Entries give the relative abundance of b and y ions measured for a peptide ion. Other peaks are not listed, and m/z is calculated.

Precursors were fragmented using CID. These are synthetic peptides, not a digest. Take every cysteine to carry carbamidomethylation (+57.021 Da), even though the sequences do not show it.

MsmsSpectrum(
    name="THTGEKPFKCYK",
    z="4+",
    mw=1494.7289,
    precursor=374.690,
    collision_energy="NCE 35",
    peakList=[(120.0606,10,"b2++"),(147.1128,50,"y1"),(199.0951,30,"b4++"),(200.1054,20,"y4+++"),(235.6070,100,"y3++"),(239.1139,250,"b2"),(249.1282,20,"y5+++"),(251.1293,30,"b7+++"),(263.6164,10,"b5++"),(281.4792,270,"y6+++"),(299.6545,30,"y4++"),(300.1521,30,"b8+++"),(310.1761,160,"y2"),(324.1775,80,"y7+++"),(327.6639,60,"b6++"),(340.1616,90,"b3"),(342.8504,70,"b9+++"),(367.1917,140,"y8+++"),(386.1988,40,"y9+++"),(396.1940,30,"b10+++"),(397.1830,60,"b4"),(419.8814,599,"y10+++"),(421.7151,999,"y6++"),(449.7245,110,"b8++"),(450.5484,270,"b11+++"),(465.5677,430,"y11+++"),(470.2068,230,"y3"),(485.7626,90,"y7++"),(513.7720,40,"b9++"),(526.2256,230,"b5"),(550.2839,30,"y8++"),(578.7946,60,"y9++"),(593.7873,20,"b10++"),(598.3018,70,"y4"),(629.3184,40,"y10++"),(654.3206,30,"b6"),(745.3702,30,"y5"),(842.4229,20,"y6")]
)

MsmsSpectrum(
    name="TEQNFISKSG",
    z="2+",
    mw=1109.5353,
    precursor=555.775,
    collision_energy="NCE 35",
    peakList=[(163.0713,92,"y2"),(231.0975,413,"b2"),(291.1663,276,"y3"),(359.1561,161,"b3"),(376.7005,34,"y7++"),(378.1983,999,"y4"),(440.7298,402,"y8++"),(473.1991,287,"b4"),(474.7429,276,"b8++"),(491.2824,815,"y5"),(505.2511,115,"y9++"),(518.2589,941,"b9++"),(620.2675,505,"b5"),(638.3508,299,"y6"),(733.3515,643,"b6"),(752.3937,562,"y7"),(820.3835,321,"b7"),(880.4523,838,"y8"),(948.4785,448,"b8")]
)

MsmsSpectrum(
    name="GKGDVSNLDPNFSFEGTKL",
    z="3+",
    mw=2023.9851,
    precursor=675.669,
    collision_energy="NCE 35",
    peakList=[(229.1239,30,"b5++"),(243.1452,20,"b3"),(260.1969,50,"y2"),(358.1721,20,"b4"),(386.2034,20,"b8++"),(391.2082,10,"y7++"),(418.2660,60,"y4"),(443.7169,80,"b9++"),(457.2405,60,"b5"),(464.7424,30,"y8++"),(492.2433,20,"b10++"),(521.7639,20,"y9++"),(544.2725,60,"b6"),(547.3086,100,"y5"),(549.2647,40,"b11++"),(570.2902,999,"y10++"),(622.7990,250,"b12++"),(627.8037,110,"y11++"),(658.3155,230,"b7"),(666.3149,40,"b13++"),(694.3770,100,"y6"),(739.8492,50,"b14++"),(741.3672,50,"y13++"),(771.3995,80,"b8"),(781.4091,260,"y7"),(784.8832,90,"y14++"),(804.3704,110,"b15++"),(832.8812,30,"b16++"),(834.4174,40,"y15++"),(883.4050,360,"b17++"),(886.4265,500,"b9"),(891.9308,90,"y16++"),(920.4416,40,"y17++"),(928.4775,80,"y8"),(947.4525,390,"b18++"),(1042.5204,20,"y9"),(1097.5222,20,"b11"),(1139.5731,110,"y10"),(1254.6001,30,"y11")]
)